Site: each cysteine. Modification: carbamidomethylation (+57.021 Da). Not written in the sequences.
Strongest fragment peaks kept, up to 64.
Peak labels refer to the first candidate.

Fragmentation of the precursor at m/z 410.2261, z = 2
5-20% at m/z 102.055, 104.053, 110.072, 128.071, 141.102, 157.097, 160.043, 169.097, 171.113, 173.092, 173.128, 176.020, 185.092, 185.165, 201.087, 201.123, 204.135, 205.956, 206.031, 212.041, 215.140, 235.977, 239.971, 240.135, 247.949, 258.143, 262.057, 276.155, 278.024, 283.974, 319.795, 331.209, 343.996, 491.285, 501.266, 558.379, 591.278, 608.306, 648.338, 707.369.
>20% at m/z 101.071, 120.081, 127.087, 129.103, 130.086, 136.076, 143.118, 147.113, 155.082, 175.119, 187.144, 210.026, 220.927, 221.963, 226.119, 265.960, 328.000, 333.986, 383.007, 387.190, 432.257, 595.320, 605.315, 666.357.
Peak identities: 147.113 is y1 +K; 276.155 is y2 +E; 605.315 is y5 +SIE; 215.140 is b2 +TL; 129.103 is y1-H2O; 130.086 is y1-NH3; 258.143 is y2-H2O; 387.190 is y3-H2O; 187.144 is a2; 102.055 is imm. E
Call: TLSIEEK 0.80
Measured neutral mass: 818.438 Da

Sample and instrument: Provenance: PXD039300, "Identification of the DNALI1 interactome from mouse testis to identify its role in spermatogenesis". The sample was obtained from Mus musculus. The peptides come from proteins digested with trypsin. Where isotope peaks gave a fragment's charge, it was converted to its singly charged m/z.